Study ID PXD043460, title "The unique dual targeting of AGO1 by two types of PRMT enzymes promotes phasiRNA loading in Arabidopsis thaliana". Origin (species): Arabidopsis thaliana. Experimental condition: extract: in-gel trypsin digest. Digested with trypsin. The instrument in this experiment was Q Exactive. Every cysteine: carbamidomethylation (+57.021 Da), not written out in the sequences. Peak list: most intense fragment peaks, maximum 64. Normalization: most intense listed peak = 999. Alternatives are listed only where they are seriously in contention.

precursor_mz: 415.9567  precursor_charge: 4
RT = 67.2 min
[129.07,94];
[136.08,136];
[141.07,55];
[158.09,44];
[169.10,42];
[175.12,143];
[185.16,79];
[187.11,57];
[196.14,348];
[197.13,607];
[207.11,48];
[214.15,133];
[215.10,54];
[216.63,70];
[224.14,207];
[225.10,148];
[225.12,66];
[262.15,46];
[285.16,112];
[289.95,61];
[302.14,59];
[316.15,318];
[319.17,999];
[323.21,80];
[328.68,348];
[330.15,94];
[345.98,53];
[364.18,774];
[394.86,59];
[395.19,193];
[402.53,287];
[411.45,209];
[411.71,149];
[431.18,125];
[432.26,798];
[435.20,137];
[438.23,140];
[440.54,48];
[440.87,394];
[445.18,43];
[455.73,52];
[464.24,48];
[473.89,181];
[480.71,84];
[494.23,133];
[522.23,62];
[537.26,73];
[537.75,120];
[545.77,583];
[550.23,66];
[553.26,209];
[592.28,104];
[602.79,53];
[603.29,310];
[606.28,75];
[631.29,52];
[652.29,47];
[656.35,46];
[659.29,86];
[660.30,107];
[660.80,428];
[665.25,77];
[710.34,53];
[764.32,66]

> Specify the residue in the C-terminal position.
It is arginine (R).

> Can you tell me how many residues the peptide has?
A total of 14 residues.

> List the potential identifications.
QLVDN(+0.98)YRDSHLGSR [99%]

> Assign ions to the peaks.
y3 (319.17), y4 (432.26), y9^3 (364.18), y9^2 (545.77), y11^2 (660.80), y11^3 (440.87), y6^2 (328.68), y10^2 (603.29), y10^3 (402.53), b5-H2O (553.26), precursor-H2O^4 (411.45), b2-H2O (224.14), y12^3 (473.89), precursor-H2O^4 13C (411.71), SH internal (225.10), y1 (175.12), b4-H2O (438.23), N(+0.98)YR internal (435.20), imm Y (136.08), b8-H2O^2 (494.23), a2 (214.15), b9-H2O^2 (537.75), y5^2 (285.16), b3-H2O (323.21), b10-H2O^2 (606.28), y9-NH3^2 (537.26), y4^2 (216.63), b2-NH3 (225.12), DN(+0.98)YR internal (550.23), YRDS internal (522.23), y3-NH3 (302.14), VD-CO internal (187.11), VD internal (215.10), y12^2 (710.34), y8-NH3^2 (455.73), y8^2 (464.24), y11-NH3^2 (652.29), y6 (656.35), y2 (262.15), y1-NH3 (158.09)

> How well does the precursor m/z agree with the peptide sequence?
Against the calculated m/z of 415.9564, the error is +0.7 ppm.

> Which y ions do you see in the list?
y1, y2, y3, y4, y5, y6, y8, y9, y10, y11 and y12.

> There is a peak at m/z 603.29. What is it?
Ion: y10^2. m/z: 603.29. Corresponds to the last 10 residues (NYRDSHLGSR), charge 2+.

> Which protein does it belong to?
Protein argonaute 1 (AGO1, O04379), residues 231 to 244 (shared; other genes: 2).